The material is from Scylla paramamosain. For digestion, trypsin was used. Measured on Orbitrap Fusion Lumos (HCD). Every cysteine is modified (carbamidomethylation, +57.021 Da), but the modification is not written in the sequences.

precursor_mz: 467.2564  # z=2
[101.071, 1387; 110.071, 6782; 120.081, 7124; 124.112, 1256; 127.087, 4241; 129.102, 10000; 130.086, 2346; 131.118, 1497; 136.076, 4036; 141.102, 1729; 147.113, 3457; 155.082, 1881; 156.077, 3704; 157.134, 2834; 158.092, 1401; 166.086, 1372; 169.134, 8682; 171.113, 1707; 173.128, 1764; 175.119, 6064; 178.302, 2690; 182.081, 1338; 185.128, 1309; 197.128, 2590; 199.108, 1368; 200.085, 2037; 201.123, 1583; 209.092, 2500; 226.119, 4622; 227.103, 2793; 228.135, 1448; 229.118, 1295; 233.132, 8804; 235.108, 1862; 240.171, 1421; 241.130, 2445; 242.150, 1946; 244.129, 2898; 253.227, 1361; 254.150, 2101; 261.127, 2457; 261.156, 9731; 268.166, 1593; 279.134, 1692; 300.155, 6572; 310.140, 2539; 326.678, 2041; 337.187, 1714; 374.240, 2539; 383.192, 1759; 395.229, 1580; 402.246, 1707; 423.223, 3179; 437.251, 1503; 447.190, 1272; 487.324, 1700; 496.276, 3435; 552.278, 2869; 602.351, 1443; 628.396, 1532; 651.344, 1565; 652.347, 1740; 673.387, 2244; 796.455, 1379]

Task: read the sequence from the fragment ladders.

The precursor sits at m/z 467.2564 with charge 2+, so the neutral mass is 932.498 Da.

The y series goes from the C-terminus, and its starting value is water plus a proton (19.018):
y1 147.113: +128.095 = K
y2 261.156: +114.043 = N
y3 374.240: +113.084 = L/I
y4 487.324: +113.084 = L/I
y5 602.351: +115.027 = D
y6 673.387: +71.036 = A
From the last y ion to the intact peptide (MH+): 260.12 = a gap, perhaps L/I + M(+15.99), or P + Y

Reading the b ions from the N-terminus, with a proton (1.007) as the start:
b2 261.127: +260.120 = a gap, perhaps L/I + M(+15.99), or P + Y
b(n) 447.190: +186.063 = a gap, perhaps W, or A + D, or E + G

Sequence with mass gaps: [gap 260.120]ADLLNK. I and L are not distinguished.

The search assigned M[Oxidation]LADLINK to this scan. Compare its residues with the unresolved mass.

M[Oxidation]L weighs 260.119, for the gap of 260.120.
Whole peptide: calculated 932.500 Da, measured 932.498.

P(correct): 99%
Assignments:
129.102: y1-H2O+
261.156: y2+
233.132: a2+
300.155: internal LAD
147.113: y1+
496.276: b5-CH4SO+
244.129: y2-NH3+
197.128: b2-CH4SO+
374.240: y3+
261.127: b2+
130.086: y1-NH3+
673.387: y6+
383.192: b4-CH4SO+
487.324: y4+
268.166: b3-CH4SO+
602.351: y5+
447.190: b4+